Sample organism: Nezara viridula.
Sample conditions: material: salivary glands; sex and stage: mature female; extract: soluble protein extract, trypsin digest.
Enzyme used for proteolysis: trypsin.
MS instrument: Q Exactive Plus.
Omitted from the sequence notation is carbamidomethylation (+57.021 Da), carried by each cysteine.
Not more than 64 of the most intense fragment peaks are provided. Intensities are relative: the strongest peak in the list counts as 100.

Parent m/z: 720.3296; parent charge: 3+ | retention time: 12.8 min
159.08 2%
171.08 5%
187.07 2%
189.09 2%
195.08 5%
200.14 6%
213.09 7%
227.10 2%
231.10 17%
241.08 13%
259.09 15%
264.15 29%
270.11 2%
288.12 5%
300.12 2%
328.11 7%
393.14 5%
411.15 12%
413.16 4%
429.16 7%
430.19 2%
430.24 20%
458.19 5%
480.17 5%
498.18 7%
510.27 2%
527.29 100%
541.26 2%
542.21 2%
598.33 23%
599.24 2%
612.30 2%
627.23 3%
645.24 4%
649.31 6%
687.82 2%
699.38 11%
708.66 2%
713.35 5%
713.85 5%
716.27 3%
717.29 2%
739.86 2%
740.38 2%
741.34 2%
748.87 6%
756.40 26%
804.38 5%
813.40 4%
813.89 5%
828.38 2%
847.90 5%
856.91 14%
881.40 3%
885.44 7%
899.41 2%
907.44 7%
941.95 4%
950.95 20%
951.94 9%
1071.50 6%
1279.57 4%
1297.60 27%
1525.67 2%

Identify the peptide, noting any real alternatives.
  EESTSEAKPEGEEGTAPPASR (confidence 0.99)

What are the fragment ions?
y4 430.24
y5 527.29
y5++ 264.15
y6 598.33
y7 699.38
y8 756.40
y9 885.44
y11 1071.50
y13 1297.60
y13++ 649.31
y14++ 713.35
y15++ 748.87
y16++ 813.40
y17++ 856.91
y18++ 907.44
y19++ 950.95
b2 259.09
y15-H2O++ 739.86
y16-H2O++ 804.38
y17-H2O++ 847.90
y19-H2O++ 941.95
b2-H2O 241.08
b3-H2O 328.11
b4-H2O 429.16
b6-H2O 645.24
b7-H2O 716.27
a2 231.10
int(GT) 159.08
int(ST-H2O) 171.08
int(EG) 187.07
int(ST) 189.09
int(AK) 200.14
int(PE) 227.10
int(SEA-H2O) 270.11
int(SEA) 288.12
int(PEGE) 413.16
int(PEGEE) 542.21
y14++ isotope 713.85
y16++ isotope 813.89

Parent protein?
Ribosome biogenesis protein BRX1 homolog (NEZAVI_LOCUS190, A0A9P0GWI1), residues 20 to 40.